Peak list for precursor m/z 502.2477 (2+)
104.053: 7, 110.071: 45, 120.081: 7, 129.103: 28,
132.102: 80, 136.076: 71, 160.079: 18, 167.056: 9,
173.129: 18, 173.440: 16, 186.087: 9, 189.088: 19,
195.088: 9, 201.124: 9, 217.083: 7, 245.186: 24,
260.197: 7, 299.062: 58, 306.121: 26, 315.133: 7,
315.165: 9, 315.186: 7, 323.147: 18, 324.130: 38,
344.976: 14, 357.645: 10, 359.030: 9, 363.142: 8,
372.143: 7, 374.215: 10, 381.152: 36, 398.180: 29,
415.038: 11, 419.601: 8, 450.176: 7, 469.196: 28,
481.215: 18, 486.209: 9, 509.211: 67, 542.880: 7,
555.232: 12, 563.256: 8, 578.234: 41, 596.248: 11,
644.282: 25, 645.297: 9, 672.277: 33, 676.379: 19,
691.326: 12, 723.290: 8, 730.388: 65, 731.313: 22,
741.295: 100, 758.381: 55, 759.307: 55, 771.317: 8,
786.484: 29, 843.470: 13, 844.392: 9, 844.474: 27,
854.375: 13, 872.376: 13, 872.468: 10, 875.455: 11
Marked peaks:
132.102: y1+
245.186: y2+
324.130: b3+
381.152: b4+
509.211: b5+
672.277: b6+
759.307: b7+
306.121: b3-H2O+
363.142: b4-H2O+
741.295: b7-H2O+
854.375: b8-H2O+
481.215: a5+
644.282: a6+
731.313: a7+
173.129: int(SL-CO)
186.087: int(GQ)
195.088: int(HG)
201.124: int(SL)
323.147: int(HGQ)
486.209: int(HGQY)
110.071: imm. H
136.076: imm. Y
Peptide matches:
  GEHGQYSLL (99%)
PTMs: none
Calculated mass: 1002.4771 Da
Intensity explained: 51%
Protein: Zinc finger protein 639 (ZNF639, Q9UID6)
Protein positions: 354-362
Protein's organism: Homo sapiens
Precursor neutral mass: 1002.481 Da

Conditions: Species sampled: Homo sapiens. Enzyme: none (no digestion step). The peptides were measured on Orbitrap Fusion.